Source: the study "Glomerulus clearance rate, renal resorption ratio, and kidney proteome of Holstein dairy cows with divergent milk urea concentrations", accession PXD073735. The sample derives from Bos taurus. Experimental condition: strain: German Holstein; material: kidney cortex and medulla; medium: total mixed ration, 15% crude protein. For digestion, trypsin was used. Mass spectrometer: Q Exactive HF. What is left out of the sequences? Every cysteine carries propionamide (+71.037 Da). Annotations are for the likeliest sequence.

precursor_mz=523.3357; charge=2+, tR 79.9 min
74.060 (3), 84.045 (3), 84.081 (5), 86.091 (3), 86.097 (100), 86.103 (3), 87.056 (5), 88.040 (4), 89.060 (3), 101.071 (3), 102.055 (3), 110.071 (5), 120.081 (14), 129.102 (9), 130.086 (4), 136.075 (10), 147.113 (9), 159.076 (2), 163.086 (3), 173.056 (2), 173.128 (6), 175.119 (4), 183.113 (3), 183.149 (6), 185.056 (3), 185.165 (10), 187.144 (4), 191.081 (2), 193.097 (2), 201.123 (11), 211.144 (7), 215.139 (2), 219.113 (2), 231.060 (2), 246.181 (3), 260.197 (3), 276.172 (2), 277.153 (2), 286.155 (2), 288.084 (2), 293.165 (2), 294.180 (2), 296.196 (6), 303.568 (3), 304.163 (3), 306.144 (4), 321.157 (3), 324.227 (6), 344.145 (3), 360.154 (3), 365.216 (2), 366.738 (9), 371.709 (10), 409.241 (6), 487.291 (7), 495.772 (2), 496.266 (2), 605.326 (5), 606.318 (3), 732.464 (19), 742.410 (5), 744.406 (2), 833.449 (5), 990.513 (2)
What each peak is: imm(K-NH3) (84.081); imm(L/I) (86.097); y1-H2O (129.102); y1-NH3 (130.086); imm(Y) (136.075); y1 (147.113); a2 (173.128); b2-H2O (183.113); internal IP-CO (183.149); b2 (201.123); internal IP (211.144); y2 (246.181); internal IY (277.153); b3-H2O (296.196); internal IPI (324.227); y6++ (366.738); y3 (409.241); internal PIIY (487.291); y6 (732.464)
Candidate peptides:
#1 LSIPIIYVK - 0.95
PTMs: none
Calculated mass: 1044.6583 Da
Precursor error: -1.4 ppm
Explained intensity: 59%
Backbone bonds with an ion: 5 of 8
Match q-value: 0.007
Organism: Bos taurus
Order taken from the database: L1-S2, P4-I6